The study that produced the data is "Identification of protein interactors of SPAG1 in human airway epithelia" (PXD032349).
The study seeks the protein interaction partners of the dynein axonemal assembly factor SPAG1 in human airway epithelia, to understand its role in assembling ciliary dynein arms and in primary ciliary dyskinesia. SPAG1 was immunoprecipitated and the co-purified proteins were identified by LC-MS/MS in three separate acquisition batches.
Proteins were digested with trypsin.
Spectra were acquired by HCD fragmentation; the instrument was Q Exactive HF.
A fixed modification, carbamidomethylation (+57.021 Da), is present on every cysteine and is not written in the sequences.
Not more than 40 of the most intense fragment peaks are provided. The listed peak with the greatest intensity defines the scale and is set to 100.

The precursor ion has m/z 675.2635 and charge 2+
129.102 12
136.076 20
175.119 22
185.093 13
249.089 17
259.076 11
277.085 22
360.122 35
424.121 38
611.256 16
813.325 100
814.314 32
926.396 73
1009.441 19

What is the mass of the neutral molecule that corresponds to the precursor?
M = (m/z − 1.00728) × 2 = 1348.512 Da.

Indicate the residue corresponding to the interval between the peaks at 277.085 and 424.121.
The two peaks differ by 147.036; this matches methionine (M) with oxidation, residue mass 147.035.

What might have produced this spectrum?
M(ox)EM(ox)ISDFCER
How sure: secure, 99%

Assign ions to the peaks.
y1 = 175.119 | a2 = 249.089 | b2-18 = 259.076 | b2 = 277.085 | b3-64 = 360.122 | b3 = 424.121 | y4 = 611.256 | y6 = 813.325 | y7 = 926.396 | y8-64 = 1009.441

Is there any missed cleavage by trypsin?
Zero missed sites.

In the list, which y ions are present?
y1, y4, y6 and y7.